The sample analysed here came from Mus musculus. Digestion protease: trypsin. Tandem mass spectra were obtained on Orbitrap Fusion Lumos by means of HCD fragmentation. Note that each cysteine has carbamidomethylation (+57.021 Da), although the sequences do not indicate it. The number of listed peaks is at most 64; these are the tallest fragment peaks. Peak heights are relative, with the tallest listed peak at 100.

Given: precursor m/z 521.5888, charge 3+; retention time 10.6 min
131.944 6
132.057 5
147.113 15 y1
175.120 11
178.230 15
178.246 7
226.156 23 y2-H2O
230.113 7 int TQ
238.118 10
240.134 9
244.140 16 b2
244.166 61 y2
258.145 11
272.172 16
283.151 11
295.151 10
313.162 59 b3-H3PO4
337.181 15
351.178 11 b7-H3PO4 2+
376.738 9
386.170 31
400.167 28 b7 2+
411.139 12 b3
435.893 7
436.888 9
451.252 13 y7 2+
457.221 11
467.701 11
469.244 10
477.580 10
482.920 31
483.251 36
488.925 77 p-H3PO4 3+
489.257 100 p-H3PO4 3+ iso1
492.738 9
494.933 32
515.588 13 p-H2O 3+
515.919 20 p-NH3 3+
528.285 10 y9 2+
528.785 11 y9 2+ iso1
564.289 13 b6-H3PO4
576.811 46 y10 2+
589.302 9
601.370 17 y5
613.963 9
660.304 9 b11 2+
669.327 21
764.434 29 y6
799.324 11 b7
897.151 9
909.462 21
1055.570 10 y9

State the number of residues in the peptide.
It has 13 residues.

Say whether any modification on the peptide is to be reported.
Modified: yes (phosphorylation on S3).

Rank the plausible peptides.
{"RSS(ph)PPGHYTQKPK": "95%", "RS(ph)SPPGHYTQKPK": "5%"}
The fragments leave the site open.

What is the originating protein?
OCIA domain-containing protein 1 (Ociad1, Q9CRD0), residues 121 to 133.

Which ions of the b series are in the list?
b2, b3, b7 and b11.

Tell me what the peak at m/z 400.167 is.
That's b7 2+ at m/z 400.167, in other words the first 7 residues (RSSPPGH), charge 2+.

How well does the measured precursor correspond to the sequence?
The calculated m/z is 521.5874, so the error is +2.8 ppm.